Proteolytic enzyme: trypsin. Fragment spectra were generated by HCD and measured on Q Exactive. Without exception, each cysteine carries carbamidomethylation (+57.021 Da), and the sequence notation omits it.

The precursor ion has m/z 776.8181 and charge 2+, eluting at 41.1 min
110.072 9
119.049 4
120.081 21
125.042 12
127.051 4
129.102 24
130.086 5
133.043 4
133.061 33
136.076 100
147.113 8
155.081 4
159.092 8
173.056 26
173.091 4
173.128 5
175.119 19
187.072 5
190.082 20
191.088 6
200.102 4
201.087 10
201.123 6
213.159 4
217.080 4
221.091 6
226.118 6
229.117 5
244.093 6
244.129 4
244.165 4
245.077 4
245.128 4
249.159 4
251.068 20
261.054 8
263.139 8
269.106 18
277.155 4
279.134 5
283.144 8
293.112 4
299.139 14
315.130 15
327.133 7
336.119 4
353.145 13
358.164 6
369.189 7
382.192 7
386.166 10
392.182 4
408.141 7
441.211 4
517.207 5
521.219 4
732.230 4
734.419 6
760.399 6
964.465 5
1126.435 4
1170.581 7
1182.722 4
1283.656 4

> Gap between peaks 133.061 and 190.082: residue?
The gap equals 57.021 and corresponds to glycine (G), which has a residue mass of 57.021.

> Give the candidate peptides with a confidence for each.
1) ADQAMYEDLYYGN [99%]

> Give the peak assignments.
136.076	imm. Y
133.061	y1
173.056	y2-NH3
190.082	y2
315.130	b3
353.145	y3
386.166	b4
408.141	internal YED
517.207	b5
187.072	b2
392.182	internal DLY
336.119	y3-NH3

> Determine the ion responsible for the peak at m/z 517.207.
m/z 517.207 is b5: the first 5 residues (ADQAM), charge 1+.

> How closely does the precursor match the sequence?
Error in ppm: +1.8 (calculated m/z 776.8167).

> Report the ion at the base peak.
The m/z 136.076 peak is imm. Y, meaning the immonium ion of tyrosine.

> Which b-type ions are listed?
b2, b3, b4 and b5.